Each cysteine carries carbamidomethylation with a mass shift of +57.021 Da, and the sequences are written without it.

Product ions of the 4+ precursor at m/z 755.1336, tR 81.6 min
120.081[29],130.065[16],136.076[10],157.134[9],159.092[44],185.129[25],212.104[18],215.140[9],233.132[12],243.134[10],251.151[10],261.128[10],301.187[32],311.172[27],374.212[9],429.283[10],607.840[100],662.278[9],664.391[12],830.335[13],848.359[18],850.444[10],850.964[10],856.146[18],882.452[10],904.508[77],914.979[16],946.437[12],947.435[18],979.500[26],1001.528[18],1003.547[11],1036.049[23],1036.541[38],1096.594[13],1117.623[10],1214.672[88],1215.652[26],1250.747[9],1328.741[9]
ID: EAAFDQWVIEEANWLTLSEDIQKPGK (very likely)
Monoisotopic mass: 3016.4818 Da
Error: +7.8 ppm
Backbone bonds with an ion: 11 of 25
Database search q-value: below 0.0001
Peak annotations: imm(F) (120.081) | imm(W) (159.092) | y3 (301.187) | y4 (429.283) | b6 (662.278) | b7 (848.359) | y15^2 (850.444) | y16^2 (914.979) | b8 (947.435) | y17^2 (979.500) | y9 (1001.528) | y18^2 (1036.049) | y10-H2O (1096.594) | y11 (1215.652) | y12 (1328.741)

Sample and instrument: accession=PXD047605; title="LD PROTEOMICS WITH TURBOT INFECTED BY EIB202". The biological material was derived from Scophthalmus maximus. Sample conditions: material: liver lipid droplets; time: 48 hours post-injection; treatment: PBS injection (control). Digestion protease: trypsin. The peptide ions were fragmented by HCD; the mass spectrometer was Q Exactive HF.